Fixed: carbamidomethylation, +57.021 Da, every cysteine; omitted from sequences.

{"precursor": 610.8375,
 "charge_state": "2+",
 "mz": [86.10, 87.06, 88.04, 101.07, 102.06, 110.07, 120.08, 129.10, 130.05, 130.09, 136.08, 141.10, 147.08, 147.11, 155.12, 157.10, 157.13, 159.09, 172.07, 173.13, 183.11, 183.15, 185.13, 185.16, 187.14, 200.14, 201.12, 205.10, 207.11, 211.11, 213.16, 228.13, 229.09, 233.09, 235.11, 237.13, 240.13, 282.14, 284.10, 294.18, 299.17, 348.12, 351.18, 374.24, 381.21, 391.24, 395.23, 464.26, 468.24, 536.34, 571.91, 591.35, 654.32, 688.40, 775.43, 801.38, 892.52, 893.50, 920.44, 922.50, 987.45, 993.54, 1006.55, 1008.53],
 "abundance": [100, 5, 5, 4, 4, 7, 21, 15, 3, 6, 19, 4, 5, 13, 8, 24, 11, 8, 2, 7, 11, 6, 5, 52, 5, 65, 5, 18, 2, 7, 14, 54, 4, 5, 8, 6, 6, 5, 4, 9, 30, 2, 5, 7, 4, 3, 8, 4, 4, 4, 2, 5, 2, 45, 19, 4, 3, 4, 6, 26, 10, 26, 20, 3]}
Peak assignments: 86.10 -> imm L/I, 200.14 -> a2, 228.13 -> b2, 688.40 -> y6, 299.17 -> b3, 993.54 -> y9, 922.50 -> y8, 120.08 -> imm F, 775.43 -> y7, 129.10 -> y1-H2O, 147.11 -> y1, 157.13 -> int LA-CO, 183.11 -> int VT-H2O, 294.18 -> y2, 235.11 -> int FS, 395.23 -> y3, 211.11 -> b2-NH3, 173.13 -> int VT-CO, 130.09 -> y1-NH3, 201.12 -> int VT, 185.13 -> int LA, 591.35 -> y5, 282.14 -> b3-NH3, 87.06 -> a1, 381.21 -> int SPPV, 207.11 -> int FS-CO
Candidate: NLAFSPPVTFK
Confidence: very high, 99%
Monoisotopic mass: 1219.6601 Da
Explained intensity: 63%
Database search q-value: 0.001
Measured neutral mass: 1219.660 Da
Cleavage: one end was not made by the enzyme

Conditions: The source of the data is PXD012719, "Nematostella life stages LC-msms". The specimen is from Nematostella vectensis. Proteins were digested with trypsin. MS used: Q Exactive. The software merged each recognised isotope cluster into one peak at charge 1.